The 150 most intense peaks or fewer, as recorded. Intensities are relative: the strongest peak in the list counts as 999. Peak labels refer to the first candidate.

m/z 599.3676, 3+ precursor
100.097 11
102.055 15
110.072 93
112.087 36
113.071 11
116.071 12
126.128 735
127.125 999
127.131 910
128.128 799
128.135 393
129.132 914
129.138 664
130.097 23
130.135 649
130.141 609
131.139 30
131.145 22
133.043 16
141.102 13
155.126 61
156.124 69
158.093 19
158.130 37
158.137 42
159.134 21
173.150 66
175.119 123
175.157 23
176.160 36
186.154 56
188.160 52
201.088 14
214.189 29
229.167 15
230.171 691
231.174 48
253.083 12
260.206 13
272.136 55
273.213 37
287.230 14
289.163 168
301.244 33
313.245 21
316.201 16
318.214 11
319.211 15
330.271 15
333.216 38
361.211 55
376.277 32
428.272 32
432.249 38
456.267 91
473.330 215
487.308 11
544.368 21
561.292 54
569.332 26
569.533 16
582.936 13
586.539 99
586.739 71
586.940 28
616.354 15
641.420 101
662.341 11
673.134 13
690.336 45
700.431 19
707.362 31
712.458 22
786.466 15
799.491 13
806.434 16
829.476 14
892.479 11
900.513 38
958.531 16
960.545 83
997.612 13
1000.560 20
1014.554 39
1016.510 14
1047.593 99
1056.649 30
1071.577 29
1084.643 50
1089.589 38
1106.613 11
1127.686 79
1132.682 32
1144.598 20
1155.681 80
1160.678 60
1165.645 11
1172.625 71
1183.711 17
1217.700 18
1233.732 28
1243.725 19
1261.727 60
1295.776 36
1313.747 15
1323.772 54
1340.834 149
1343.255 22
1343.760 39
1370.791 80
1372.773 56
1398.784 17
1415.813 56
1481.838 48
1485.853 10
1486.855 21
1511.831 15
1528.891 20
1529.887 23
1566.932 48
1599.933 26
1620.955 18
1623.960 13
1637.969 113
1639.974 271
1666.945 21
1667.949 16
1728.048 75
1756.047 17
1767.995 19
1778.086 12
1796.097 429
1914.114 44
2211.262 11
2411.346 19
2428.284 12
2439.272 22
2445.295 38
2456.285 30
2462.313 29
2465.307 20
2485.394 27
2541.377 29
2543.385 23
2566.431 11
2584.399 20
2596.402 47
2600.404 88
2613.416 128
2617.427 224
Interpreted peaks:
y1: 376.277
y2: 473.330
y3: 544.368
y4: 641.420
y5: 712.458
y6: 799.491
y9: 1340.834
b2: 456.267
b5: 997.612
b6: 1084.643
b7: 1155.681
b9: 1323.772
a2: 428.272
a6: 1056.649
a7: 1127.686
a9: 1295.776
precursor: 1796.097
imm E: 102.055
cleaved tag: 230.171
reporter ion: 126.128
reporter ion: 127.125
reporter ion: 127.131
reporter ion: 128.128
reporter ion: 128.135
reporter ion: 129.132
reporter ion: 129.138
reporter ion: 130.135
reporter ion: 130.141
reporter ion: 131.139
reporter ion: 131.145
cleaved tag iso1: 231.174
Assignment: [TMT6plex]-PEPSK[TMT6plex]SAPAPK[TMT6plex]
Confidence: 90%
Modified residues: a TMT 6/10/11-plex tag on the N-terminus, a TMT 6/10/11-plex tag on K5 and a TMT 6/10/11-plex tag on K11
Molecular formula: C73[13C]12H141N16[15N]3O22
Monoisotopic mass: 1795.0812 Da
Share of listed intensity explained: 66%
Backbone bonds with an ion: 7 of 10

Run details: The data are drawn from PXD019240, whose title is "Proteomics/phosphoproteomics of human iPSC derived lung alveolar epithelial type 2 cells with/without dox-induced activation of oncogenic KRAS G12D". The origin of the sample is Homo sapiens. Experimental condition: strain: iPSC line with NKX2-1 GFP and SFTPC tdTomato reporters; material: iPSC-derived alveolar epithelial type 2 cells; genotype: doxycycline-inducible KRAS G12D in AAVS1; extract: whole proteome; tmt mix: doxycycline vs vehicle. Proteolysis: trypsin. Acquisition was done on Q Exactive HF-X. Peaks come from MaxQuant's processed lists, in which most multiply charged fragments are given as 1+.